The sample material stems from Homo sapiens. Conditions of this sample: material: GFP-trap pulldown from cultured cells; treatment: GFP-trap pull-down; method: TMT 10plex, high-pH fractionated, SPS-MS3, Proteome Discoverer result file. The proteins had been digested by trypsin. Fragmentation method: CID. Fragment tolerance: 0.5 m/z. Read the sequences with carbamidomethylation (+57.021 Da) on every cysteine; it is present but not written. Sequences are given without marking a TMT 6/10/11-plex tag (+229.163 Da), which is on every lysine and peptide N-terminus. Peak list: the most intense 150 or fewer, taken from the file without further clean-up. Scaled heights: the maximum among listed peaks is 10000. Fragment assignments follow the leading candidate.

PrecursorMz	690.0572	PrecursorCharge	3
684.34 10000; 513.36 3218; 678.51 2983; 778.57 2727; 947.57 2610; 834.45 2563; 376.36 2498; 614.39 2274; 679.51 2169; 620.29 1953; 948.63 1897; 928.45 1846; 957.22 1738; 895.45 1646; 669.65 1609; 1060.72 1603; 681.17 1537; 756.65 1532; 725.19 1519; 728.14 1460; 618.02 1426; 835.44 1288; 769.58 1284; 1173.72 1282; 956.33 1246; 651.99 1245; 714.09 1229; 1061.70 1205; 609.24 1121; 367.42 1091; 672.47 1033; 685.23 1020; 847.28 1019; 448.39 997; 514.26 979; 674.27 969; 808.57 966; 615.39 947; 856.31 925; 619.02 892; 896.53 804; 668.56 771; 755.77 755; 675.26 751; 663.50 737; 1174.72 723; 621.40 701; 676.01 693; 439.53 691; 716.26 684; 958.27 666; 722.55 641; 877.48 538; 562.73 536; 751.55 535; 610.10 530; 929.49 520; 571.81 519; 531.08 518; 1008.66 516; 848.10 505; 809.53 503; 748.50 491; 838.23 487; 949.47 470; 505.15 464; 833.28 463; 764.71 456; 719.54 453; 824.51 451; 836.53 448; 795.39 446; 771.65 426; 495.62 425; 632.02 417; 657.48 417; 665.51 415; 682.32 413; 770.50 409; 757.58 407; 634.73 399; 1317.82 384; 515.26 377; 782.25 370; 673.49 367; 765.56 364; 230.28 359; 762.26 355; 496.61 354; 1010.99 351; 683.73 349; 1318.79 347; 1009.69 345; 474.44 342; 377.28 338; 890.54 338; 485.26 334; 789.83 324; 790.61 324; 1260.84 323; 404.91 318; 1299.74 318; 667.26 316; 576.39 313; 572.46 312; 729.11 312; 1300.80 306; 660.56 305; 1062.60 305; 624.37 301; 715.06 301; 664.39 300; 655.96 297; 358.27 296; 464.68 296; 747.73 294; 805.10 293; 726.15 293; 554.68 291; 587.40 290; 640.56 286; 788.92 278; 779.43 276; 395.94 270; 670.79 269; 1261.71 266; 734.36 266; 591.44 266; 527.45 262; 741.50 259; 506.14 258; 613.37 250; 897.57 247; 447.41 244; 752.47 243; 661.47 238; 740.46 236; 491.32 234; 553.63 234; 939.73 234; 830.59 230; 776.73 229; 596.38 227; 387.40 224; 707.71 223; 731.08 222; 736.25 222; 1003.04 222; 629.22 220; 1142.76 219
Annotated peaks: {"513.36": "y2 +HK", "614.39": "y3 +T", "751.55": "y4 +H", "808.57": "y5 +G", "895.45": "y6 +S", "448.39": "y6 2+", "1008.66": "y7 +I", "618.02": "y9 2+ +IL", "725.19": "y11 2+ +VD", "856.31": "y13 2+ +FD", "620.29": "b3 +QFD", "834.45": "b5 +VD", "947.57": "b6 +I", "1060.72": "b7 +L", "1173.72": "b8 +I", "1317.82": "b10 +SG", "728.14": "b11 2+ +H", "778.57": "b12 2+ +T", "596.38": "y3-H2O", "877.48": "y6-H2O", "769.58": "b12-H2O 2+", "376.36": "y1 or y4 2+", "847.28": "b13 2+ or y13-H2O 2+", "684.34": "p-H2O 3+", "514.26": "y2 M+1", "615.39": "y3 M+1", "621.40": "b3 M+1", "752.47": "y4 M+1", "809.53": "y5 M+1", "835.44": "b5 M+1", "896.53": "y6 M+1", "948.63": "b6 M+1", "1009.69": "y7 M+1", "1061.70": "b7 M+1", "1174.72": "b8 M+1", "1318.79": "b10 M+1"}
Assignment: QFDVDILISGHTHK
Probability correct: 99%
Modifications: only the fixed ones; Molecular formula: C88[13C]8H152N22[15N]2O26; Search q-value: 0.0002; Species: Homo sapiens; Observed mass: 2067.150 Da; Stretches of unproven order: F2-D3, V4-D5, H13-K14